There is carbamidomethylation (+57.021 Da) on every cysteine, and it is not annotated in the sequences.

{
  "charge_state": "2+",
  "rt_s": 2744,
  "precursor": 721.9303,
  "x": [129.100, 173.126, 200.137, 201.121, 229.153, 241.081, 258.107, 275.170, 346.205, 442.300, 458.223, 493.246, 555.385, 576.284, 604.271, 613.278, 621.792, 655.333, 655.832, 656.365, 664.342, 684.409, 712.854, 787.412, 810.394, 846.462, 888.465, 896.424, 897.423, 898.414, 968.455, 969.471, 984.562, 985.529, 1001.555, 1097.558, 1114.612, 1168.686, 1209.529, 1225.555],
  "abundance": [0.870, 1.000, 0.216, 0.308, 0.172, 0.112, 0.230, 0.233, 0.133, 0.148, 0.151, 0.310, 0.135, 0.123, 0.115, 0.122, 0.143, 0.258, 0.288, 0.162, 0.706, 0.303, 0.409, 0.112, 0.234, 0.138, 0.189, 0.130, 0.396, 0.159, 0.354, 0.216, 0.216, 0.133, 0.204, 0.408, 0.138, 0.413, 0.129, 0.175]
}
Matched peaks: 275.17 (y3), 346.21 (y4), 442.30 (b4), 555.39 (b5), 684.41 (b13²⁺), 787.41 (y8), 888.47 (y9), 984.56 (b9), 1001.56 (y10), 1168.69 (b11)
Matches:
#1 KSILLTEQALAKAG | 0.90
Modifications: none; Molecular formula: C64H115N17O20; Precursor error: -3.0 ppm; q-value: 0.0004; Organism: Homo sapiens; Residues the ladder does not order: K1-L4, E7-A9, K12-A13

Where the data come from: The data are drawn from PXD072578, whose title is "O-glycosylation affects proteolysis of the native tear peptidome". The sample analysed here came from Homo sapiens. Endogenous (native) tear fluid peptides were profiled to characterise circulating O-glycopeptides and how O-glycan proximity affects proteolytic cleavage. Tear fluid from two individual donors and one pooled sample was analysed label-free without enzymatic digestion. Sample details: material: tear fluid; extract: endogenous peptides (10 kDa filtrate). Note that the peptides were measured with no protease digestion. These are HCD spectra acquired on Orbitrap Eclipse.